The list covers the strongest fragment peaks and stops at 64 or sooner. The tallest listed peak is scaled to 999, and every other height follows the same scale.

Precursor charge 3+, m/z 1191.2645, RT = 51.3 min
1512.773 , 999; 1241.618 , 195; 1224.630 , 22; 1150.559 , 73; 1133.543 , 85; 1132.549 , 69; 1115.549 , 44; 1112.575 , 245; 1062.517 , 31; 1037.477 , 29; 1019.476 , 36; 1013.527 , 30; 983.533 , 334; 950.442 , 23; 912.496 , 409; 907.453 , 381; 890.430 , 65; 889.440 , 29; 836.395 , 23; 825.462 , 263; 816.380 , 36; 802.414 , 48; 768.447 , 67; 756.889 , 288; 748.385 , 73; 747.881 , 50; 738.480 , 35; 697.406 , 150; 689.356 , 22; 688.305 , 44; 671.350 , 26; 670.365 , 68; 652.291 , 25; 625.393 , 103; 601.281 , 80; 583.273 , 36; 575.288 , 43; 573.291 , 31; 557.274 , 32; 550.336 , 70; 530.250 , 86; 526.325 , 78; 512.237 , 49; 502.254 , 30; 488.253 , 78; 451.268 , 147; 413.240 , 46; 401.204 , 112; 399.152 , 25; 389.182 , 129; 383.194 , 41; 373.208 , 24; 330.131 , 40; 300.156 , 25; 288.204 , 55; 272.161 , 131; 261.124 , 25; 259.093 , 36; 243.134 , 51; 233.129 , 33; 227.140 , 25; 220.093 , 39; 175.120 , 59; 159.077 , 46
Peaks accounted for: [(175.120, "y1 +R"), (288.204, "y2 +L"), (451.268, "y3 +Y"), (550.336, "y4 +V"), (697.406, "y5 +F"), (768.447, "y6 +A"), (825.462, "y7 +G"), (413.240, "y7 2+"), (912.496, "y8 +S"), (983.533, "y9 +A"), (1112.575, "y10 +E"), (1241.618, "y11 +E"), (1512.773, "y14 +TGI"), (756.889, "y14 2+"), (747.881, "y14-H2O 2+"), (159.077, "internal-TG"), (243.134, "internal-LE"), (259.093, "internal-EE"), (272.161, "internal-TGI"), (300.156, "internal-GLE"), (330.131, "internal-EEA"), (401.204, "internal-GLET"), (748.385, "y14-H2O 2+ isotope")]
Peptide call: [Acetyl]-GGLETFDSLTDLVEHFKKTGIEEASGAFVYLR
Estimated probability: 0.90
Runners-up: none close
Elemental formula: C162H247N39O52 | Monoisotopic mass: 3570.7882 Da | Error: -4.6 ppm | Bond coverage: 12 of 31 | From protein: Tyrosine-protein phosphatase non-receptor type 6 (PTPN6, P29350) | Location: 179-210 | Precursor neutral mass: 3570.772 Da | Stretches of unproven order: G1-K18, T19-I21

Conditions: Taxonomy: Homo sapiens. Fragmentation was done with HCD.